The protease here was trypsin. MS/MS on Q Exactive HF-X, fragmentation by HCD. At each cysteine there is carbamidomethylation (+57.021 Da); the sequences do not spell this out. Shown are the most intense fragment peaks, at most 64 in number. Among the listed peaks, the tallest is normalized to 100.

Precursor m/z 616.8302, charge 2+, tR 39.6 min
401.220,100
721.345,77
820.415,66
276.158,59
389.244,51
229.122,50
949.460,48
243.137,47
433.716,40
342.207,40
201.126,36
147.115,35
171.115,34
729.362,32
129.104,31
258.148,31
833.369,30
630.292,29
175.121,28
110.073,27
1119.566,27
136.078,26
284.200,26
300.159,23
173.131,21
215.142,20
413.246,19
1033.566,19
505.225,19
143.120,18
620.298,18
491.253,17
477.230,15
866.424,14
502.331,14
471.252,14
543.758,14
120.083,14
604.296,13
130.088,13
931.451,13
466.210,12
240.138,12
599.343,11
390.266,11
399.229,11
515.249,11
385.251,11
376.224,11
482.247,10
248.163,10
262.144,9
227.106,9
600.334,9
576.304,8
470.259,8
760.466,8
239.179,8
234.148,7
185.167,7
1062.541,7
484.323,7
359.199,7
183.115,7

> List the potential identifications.
LGLEVTEDQTK
How sure: 99%

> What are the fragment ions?
147.115 is y1, 248.163 is y2, 376.224 is y3, 491.253 is y4, 620.298 is y5, 721.345 is y6, 820.415 is y7, 949.460 is y8, 1062.541 is y9, 1119.566 is y10, 171.115 is b2, 284.200 is b3, 413.246 is b4, 129.104 is y1-H2O, 130.088 is y1-NH3, 359.199 is y3-NH3, 931.451 is y8-H2O, 143.120 is a2, 385.251 is a4, 300.159 is internal GLE, 342.207 is internal LEV, 399.229 is internal GLEV

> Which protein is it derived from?
Peptidase M20 dimerisation domain-containing protein (CKN69_12570, A0A2R8A1I9, Carnobacterium divergens), residues 39 to 49 (not unique: other genes encoding it, 1).

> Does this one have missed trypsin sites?
None.

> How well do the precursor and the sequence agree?
The m/z calculates to 616.8221, so the error is +13.2 ppm.

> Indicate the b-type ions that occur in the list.
b2, b3 and b4.